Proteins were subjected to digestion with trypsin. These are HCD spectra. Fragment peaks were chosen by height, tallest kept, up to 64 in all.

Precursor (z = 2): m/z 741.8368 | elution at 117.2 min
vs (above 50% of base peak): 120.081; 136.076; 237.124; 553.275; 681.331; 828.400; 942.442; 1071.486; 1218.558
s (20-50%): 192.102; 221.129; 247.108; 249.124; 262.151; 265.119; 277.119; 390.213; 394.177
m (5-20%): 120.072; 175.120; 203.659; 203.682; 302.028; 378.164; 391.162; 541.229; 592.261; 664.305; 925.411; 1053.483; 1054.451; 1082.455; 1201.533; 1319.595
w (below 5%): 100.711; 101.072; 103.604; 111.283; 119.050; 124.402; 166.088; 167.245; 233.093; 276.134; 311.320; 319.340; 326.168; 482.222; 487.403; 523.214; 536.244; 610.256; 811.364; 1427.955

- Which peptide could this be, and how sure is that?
  1. YTFENFQYQSR	0.99

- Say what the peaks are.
  m/z 101.072: Imm-Q
m/z 120.081: Imm-F
m/z 136.076: Imm-Y
m/z 175.120: y1
m/z 221.129: internal-TF-CO
m/z 237.124: a2
m/z 247.108: b2-H2O
m/z 249.124: internal-TF
m/z 262.151: y2
m/z 265.119: b2
m/z 276.134: internal-FQ
m/z 277.119: internal-FE
m/z 378.164: internal-TFE
m/z 390.213: y3
m/z 391.162: internal-FEN
m/z 394.177: b3-H2O
m/z 523.214: b4-H2O
m/z 536.244: y8++
m/z 541.229: b4
m/z 553.275: y4
m/z 664.305: y5-NH3
m/z 681.331: y5
m/z 811.364: y6-NH3
m/z 828.400: y6
m/z 925.411: y7-NH3
m/z 942.442: y7
m/z 1053.483: y8-H2O
m/z 1054.451: y8-NH3
m/z 1071.486: y8
m/z 1201.533: y9-NH3
m/z 1218.558: y9
m/z 1319.595: y10

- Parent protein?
  Myozenin-2 (MYOZ2, Q9NPC6), residues 68 to 78.

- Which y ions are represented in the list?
  y1, y2, y3, y4, y5, y6, y7, y8, y9 and y10.